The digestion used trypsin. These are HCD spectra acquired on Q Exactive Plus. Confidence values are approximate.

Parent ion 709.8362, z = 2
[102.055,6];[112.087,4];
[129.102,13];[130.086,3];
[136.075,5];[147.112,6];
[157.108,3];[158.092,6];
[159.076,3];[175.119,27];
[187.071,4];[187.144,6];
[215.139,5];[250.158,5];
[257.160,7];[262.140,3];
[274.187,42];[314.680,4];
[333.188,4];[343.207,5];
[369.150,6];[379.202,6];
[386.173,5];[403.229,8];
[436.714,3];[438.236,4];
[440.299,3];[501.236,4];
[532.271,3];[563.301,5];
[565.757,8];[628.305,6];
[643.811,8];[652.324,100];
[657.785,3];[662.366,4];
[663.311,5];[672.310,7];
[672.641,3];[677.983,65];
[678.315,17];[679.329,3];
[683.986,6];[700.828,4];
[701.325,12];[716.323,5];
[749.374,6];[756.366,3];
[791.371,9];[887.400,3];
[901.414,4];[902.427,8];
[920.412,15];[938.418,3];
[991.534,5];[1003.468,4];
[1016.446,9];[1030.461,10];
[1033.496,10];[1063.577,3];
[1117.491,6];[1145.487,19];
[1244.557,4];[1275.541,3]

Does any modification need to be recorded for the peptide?
No, none to report.

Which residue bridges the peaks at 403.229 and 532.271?
The gap equals 129.042 and corresponds to glutamate (E), which has a residue mass of 129.043.

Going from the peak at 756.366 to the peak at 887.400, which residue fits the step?
Here the gap is 131.034, a match for methionine (M) with its residue mass of 131.040.

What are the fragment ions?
{"102.055": "imm(E)", "112.087": "imm(R-NH3)", "157.108": "y1-H2O", "158.092": "y1-NH3", "175.119": "y1", "257.160": "y2-NH3", "274.187": "y2", "369.150": "b3-NH3", "403.229": "y3", "532.271": "y4", "628.305": "b5", "643.811": "y10-NH3²⁺", "652.324": "y10²⁺", "663.311": "y5", "700.828": "precursor-H2O²⁺", "701.325": "precursor-NH3²⁺", "756.366": "b6", "791.371": "y6", "887.400": "b7", "920.412": "y7", "1016.446": "b8", "1033.496": "y8", "1117.491": "a9", "1145.487": "b9", "1244.557": "b10"}

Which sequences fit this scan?
DNRIEQMEEVR, very strong

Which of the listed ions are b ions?
b5, b6, b7, b8, b9 and b10.

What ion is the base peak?
That peak, m/z 652.324, is y10²⁺: the last 10 residues (NRIEQMEEVR), charge 2+.